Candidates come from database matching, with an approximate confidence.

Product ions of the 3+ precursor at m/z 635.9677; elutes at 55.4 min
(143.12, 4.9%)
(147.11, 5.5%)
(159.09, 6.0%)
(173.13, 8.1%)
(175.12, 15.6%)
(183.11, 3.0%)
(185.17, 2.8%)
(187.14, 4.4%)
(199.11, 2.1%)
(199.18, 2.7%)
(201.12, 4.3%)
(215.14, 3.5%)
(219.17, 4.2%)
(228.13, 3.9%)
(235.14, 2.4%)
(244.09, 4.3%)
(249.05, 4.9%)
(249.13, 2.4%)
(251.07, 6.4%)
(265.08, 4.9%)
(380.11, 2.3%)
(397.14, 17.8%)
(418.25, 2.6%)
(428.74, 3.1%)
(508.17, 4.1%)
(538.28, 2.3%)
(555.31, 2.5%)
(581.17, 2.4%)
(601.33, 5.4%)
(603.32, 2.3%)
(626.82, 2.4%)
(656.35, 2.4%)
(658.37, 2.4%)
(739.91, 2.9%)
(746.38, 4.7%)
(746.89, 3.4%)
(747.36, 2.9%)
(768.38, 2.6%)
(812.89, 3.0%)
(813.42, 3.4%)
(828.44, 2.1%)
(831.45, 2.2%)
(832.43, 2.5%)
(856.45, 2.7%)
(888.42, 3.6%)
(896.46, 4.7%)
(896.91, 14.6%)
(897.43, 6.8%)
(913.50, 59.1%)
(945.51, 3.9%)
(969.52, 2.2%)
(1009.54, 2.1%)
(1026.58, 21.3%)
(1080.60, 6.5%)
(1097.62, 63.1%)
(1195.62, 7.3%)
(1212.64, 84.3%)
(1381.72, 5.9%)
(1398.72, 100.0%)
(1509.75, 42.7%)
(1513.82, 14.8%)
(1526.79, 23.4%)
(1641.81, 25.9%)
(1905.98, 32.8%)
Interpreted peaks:
175.12: y(1)
418.25: y(3)
555.31: y(4)
428.74: y(7)++
913.50: y(8)
1026.58: y(9)
1097.62: y(10)
1212.64: y(11)
1398.72: y(12)
1526.79: y(13)
1641.81: y(14)
896.91: y(15)++
265.08: b(2)
380.11: b(3)
508.17: b(4)
538.28: y(4)-NH3
896.46: y(8)-NH3
1080.60: y(10)-NH3
1195.62: y(11)-NH3
1381.72: y(12)-NH3
1509.75: y(13)-NH3
812.89: y(14)-NH3++
173.13: internal SL-CO
183.11: internal SL-H2O
187.14: internal LT-CO
201.12: internal SL
215.14: internal LT
244.09: internal DQ
581.17: internal C[Trioxidation]DQW
159.09: Imm-W
Proposed sequence: IC[Trioxidation]DQWDALGSLTHSRR (0.90)
Chemical formula: C78H124N26O28S | Calculated mass: 1904.8799 Da | Precursor mass error: +0.7 ppm | Matched intensity: 76% | Cleavages seen: 12 of 15 | From protein: Alpha-actinin-4 (ACTN4, O43707) | Precursor neutral mass: 1904.881 Da | Order taken from the database: S10-T12, S14-R15

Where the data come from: Species sampled: Homo sapiens. Recorded for this sample: material: laser-microdissected glomeruli (FFPE kidney biopsy); clinical group: C3 glomerulonephritis. The protease here was trypsin.